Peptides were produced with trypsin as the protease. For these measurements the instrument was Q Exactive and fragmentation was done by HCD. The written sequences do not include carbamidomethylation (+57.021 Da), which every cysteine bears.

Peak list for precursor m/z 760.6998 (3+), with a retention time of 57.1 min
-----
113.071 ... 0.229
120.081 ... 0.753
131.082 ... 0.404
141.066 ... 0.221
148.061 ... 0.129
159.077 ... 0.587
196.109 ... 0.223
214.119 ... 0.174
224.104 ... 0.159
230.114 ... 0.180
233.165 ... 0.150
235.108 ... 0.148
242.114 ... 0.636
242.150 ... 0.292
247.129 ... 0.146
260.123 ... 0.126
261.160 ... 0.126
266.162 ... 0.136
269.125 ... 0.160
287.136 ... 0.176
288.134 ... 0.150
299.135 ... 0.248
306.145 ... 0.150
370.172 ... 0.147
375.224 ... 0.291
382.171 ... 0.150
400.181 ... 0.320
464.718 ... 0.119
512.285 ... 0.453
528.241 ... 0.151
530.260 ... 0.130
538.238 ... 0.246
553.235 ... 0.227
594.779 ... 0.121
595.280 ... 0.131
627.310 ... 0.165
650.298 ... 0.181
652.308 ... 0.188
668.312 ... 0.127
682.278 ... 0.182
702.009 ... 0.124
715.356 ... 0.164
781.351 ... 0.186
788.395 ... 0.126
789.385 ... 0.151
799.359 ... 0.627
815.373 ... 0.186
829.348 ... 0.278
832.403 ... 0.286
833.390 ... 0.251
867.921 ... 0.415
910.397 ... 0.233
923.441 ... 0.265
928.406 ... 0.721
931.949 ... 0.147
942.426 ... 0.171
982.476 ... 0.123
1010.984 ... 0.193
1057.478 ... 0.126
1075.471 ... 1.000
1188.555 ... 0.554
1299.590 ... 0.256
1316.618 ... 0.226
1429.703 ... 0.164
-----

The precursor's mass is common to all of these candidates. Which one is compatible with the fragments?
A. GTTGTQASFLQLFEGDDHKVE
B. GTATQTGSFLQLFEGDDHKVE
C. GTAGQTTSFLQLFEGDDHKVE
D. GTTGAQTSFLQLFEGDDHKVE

The answer is A, GTTGTQASFLQLFEGDDHKVE. Matching the b and y ions to the spectrum gives 22 for A, 18 for B, 19 for C and 20 for D.

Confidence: 99%
Assignments: 120.081: imm. F; 131.082: a2; 141.066: b2-H2O; 148.061: y1; 159.077: b2; 230.114: internal TQ; 233.165: internal FL-CO; 235.108: internal SF; 242.114: b3-H2O; 242.150: internal LQ; 247.129: y2; 260.123: b3; 261.160: internal FL; 266.162: internal HK; 269.125: internal GTQ-H2O; 287.136: internal GTQ; 288.134: internal ASF-H2O; 299.135: b4-H2O; 306.145: internal ASF; 375.224: y3; 400.181: y7++; 512.285: y4; 528.241: b6-H2O; 538.238: y9++; 594.779: y10++; 595.280: y10++ M+1; 627.310: y5; 650.298: y11-NH3++; 715.356: y12++; 781.351: y7-H2O; 799.359: y7; 832.403: y14++; 833.390: b9-H2O; 867.921: y15++; 910.397: y8-H2O; 923.441: y16-NH3++; 928.406: y8; 931.949: y16++; 982.476: y17++; 1010.984: y18++; 1075.471: y9; 1188.555: y10; 1299.590: y11-NH3; 1316.618: y11; 1429.703: y12